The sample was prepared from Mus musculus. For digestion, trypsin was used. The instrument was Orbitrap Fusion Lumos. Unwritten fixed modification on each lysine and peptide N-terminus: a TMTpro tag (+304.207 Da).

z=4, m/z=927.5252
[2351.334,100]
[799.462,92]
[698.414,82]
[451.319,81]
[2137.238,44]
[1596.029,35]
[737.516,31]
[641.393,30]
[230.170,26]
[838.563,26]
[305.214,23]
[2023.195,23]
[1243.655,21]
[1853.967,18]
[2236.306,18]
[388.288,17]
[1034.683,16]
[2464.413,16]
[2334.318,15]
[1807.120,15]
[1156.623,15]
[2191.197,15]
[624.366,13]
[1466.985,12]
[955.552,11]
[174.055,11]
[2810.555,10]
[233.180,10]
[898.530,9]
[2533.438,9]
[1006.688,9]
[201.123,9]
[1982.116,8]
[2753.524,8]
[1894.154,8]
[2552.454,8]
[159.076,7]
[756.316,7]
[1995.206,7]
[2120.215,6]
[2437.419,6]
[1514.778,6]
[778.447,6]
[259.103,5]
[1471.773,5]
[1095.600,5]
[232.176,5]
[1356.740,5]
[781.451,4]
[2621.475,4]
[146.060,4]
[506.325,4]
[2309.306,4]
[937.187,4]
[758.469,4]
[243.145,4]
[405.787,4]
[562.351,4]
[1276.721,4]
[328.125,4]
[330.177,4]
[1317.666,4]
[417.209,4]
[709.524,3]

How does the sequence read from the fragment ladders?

Neutral precursor mass: 3706.072 Da, from m/z 927.5252 at charge 4+.

y ions, from the C-terminus, starting at water plus a proton (19.018):
y1 451.319: +432.301 = K(+304.21)
y2 641.393: +190.074 = W(+3.99)
y3 698.414: +57.021 = G
y4 799.462: +101.048 = T
y5 898.530: +99.068 = V
y6 955.552: +57.022 = G
y? 1156.623: +201.071 = a mass that would fit N + S
y? 1243.655: +87.032 = S
y? 1356.740: +113.085 = L/I
y? 1471.773: +115.033 = D
The whole peptide (MH+) lies 2235.31 above the last y ion, matching a gap (residues unknown)

The b series is read from the N-terminus and starts from a proton (1.007):
b1 737.516: +736.509 = K(+304.21) with the terminal +304.21
b2 838.563: +101.047 = T
b4 1034.683: +196.120 = a mass that would fit P + V
b5 1466.985: +432.302 = K(+304.21)
b6 1596.029: +129.044 = E
b8 1807.120: +211.091 = a mass that would fit N + P
b9 1894.154: +87.034 = S
b10 2023.195: +129.041 = E
b11 2137.238: +114.043 = N
b12 2236.306: +99.068 = V
b13 2351.334: +115.028 = D
b14 2464.413: +113.079 = L/I

From these steps alone: KT[gap 196.120]KE[gap 211.091]SENVDLS[gap 201.071]GVTGW[Trp->Kynurenin]K. Leu and Ile weigh the same, so both are written L.

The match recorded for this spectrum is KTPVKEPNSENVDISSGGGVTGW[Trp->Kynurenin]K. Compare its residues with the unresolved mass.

196.120: PV, 196.121 by calculation
211.091: PN, 211.096 by calculation
201.071: SGG, 201.075 by calculation
Total: 3706.068 Da calculated, 3706.072 Da from the precursor.

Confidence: 0.90
Explained peaks:
b13	2351.334
y4	799.462
y3	698.414
y1	451.319
b11	2137.238
b6	1596.029
b1	737.516
y2	641.393
b2	838.563
intact tag	305.214
b10	2023.195
y10	1243.655
b12	2236.306
b4	1034.683
b14	2464.413
b13-NH3	2334.318
b8	1807.120
y9	1156.623
y2-NH3	624.366
b5	1466.985
y6	955.552
y5	898.530
b15-H2O	2533.438
a4	1006.688
int(IS)	201.123
b9	1894.154
int(TG)	159.076
a10	1995.206
b11-NH3	2120.215
int(SGGG)	259.103
y12	1471.773
y11	1356.740
y4-H2O	781.451
b16-NH3	2621.475
b19 3+	937.187
int(PVKE)	758.469
int(KE)	562.351
a1	709.524